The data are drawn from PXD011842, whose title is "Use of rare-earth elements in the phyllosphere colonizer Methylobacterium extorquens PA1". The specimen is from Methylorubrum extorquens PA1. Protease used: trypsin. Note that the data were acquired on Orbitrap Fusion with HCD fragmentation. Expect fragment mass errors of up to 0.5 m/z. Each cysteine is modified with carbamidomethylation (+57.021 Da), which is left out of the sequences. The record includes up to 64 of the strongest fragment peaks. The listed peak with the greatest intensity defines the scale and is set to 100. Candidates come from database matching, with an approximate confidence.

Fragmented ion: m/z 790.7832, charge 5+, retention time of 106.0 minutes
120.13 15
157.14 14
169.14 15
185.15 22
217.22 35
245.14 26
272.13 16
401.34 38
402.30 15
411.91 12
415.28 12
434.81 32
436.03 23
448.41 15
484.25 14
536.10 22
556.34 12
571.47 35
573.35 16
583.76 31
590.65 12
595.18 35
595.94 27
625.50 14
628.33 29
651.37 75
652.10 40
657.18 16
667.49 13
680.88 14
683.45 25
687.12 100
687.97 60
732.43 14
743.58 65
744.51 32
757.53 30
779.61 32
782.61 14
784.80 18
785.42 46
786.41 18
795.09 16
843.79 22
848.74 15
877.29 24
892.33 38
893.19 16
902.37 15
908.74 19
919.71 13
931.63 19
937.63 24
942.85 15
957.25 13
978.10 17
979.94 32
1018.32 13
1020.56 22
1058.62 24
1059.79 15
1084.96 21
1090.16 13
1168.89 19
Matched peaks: 401.34 is y3+ +PER, 628.33 is y5+ +VK, 757.53 is y6+ +E, 571.47 is y10++, 651.37 is y11++ +C, 687.12 is y12++ +A, 743.58 is y13++ +L, 843.79 is y15++ +SL, 892.33 is y16++ +P, 979.94 is y27+++, 217.22 is b2+ +ES, 1084.96 is b20++, 157.14 is y1-H2O+, 120.13 is imm F, 402.30 is y3+ isotope
Hits:
* ESMHDPGFLGAVLDHVMSDEPSLLACAEALEVKPER	90%
Mods: only the fixed ones | Elemental formula: C170H269N45O57S3 | Calculated mass: 3948.8696 Da | Mass error: +2.5 ppm | Matched intensity: 36% | Bonds covered: 11 of 35